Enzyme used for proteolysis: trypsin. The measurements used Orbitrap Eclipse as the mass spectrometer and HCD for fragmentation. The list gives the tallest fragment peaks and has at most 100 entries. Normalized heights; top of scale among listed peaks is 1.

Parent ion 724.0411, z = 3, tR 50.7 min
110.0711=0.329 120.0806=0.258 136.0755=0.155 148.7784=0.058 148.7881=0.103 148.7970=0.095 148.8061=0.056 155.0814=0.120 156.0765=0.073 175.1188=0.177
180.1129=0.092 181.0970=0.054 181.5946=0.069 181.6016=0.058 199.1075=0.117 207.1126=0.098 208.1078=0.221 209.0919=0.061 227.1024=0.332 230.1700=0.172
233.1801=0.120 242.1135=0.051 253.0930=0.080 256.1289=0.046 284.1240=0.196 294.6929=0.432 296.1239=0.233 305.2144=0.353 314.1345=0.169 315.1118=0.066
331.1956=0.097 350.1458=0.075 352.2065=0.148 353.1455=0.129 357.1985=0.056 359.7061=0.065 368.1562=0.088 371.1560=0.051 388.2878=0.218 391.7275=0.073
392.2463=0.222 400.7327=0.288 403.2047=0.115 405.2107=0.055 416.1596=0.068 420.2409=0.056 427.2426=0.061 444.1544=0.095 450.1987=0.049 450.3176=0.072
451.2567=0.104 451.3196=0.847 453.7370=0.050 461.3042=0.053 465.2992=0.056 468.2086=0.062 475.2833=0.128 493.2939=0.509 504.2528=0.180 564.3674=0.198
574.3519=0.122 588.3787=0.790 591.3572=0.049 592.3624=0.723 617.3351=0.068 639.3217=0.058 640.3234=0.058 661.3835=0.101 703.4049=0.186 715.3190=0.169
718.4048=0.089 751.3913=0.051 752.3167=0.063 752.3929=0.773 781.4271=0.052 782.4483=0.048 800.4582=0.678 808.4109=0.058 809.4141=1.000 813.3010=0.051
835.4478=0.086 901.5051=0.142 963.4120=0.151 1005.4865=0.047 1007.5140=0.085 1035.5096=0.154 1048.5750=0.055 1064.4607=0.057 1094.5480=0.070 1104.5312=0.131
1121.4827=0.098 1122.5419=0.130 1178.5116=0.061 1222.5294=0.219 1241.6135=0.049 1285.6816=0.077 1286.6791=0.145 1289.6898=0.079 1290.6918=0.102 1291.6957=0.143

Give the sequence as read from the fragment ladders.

For precursor m/z 724.0411 and charge 3+: neutral mass 2169.101 Da.

y ions, from the C-terminus, starting at water plus a proton (19.018):
y1 451.3196: +432.3018 = K(+304.21)
y2 588.3787: +137.0591 = H
y3 703.4049: +115.0262 = D
y4 800.4582: +97.0533 = P
y5 901.5051: +101.0469 = T
y6 1048.5750: +147.0699 = F
From: last y ion; to: whole peptide (MH+); difference: 1121.53 = a gap that this step does not resolve

b ladder (N-terminus first), start = proton (1.007):
b1 392.2463: +391.2390 = S with the terminal +304.21
b2 493.2939: +101.0476 = T
b3 592.3624: +99.0685 = V
b4 752.3929: +160.0305 = C(+57.02)
b5 809.4141: +57.0212 = G
b7 1035.5096: +226.0955 = tentatively E + P, order unknown
b8 1122.5419: +87.0323 = S

What the steps support is (+304.21)-STVC(+57.02)G[226.0955 Da]SFTPDHK(+304.21); they leave the rest open.

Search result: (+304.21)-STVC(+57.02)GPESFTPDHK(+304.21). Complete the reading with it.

226.0955: PE, 226.095 by calculation
Whole peptide: calculated 2169.102 Da, measured 2169.101.

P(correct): 99%
Fragment annotation:
| m/z | ion |
|---|---|
| 451.32 | y1 |
| 588.38 | y2 |
| 294.69 | y2++ |
| 703.40 | y3 |
| 352.21 | y3++ |
| 800.46 | y4 |
| 400.73 | y4++ |
| 901.51 | y5 |
| 451.26 | y5++ |
| 1048.58 | y6 |
| 392.25 | b1 |
| 493.29 | b2 |
| 592.36 | b3 |
| 752.39 | b4 |
| 809.41 | b5 |
| 1035.51 | b7 |
| 1122.54 | b8 |
| 782.45 | y4-H2O |
| 391.73 | y4-H2O++ |
| 475.28 | b2-H2O |
| 574.35 | b3-H2O |
| 1104.53 | b8-H2O |
| 465.30 | a2 |
| 564.37 | a3 |
| 1007.51 | a7 |
| 1094.55 | a8 |
| 155.08 | internal-GP |
| 181.10 | internal-TP-H2O |
| 199.11 | internal-TP |
| 209.09 | internal-PE-H2O |
| 227.10 | internal-PE |
| 253.09 | internal-DH |
| 284.12 | internal-GPE |
| 296.12 | internal-PES-H2O |
| 314.13 | internal-PES |
| 315.11 | internal-C(+57.02)GP |
| 350.15 | internal-PDH |
| 371.16 | internal-GPES |
| 444.15 | internal-C(+57.02)GPE |
| 110.07 | H immonium |
| 120.08 | F immonium |
| 305.21 | cleaved tag |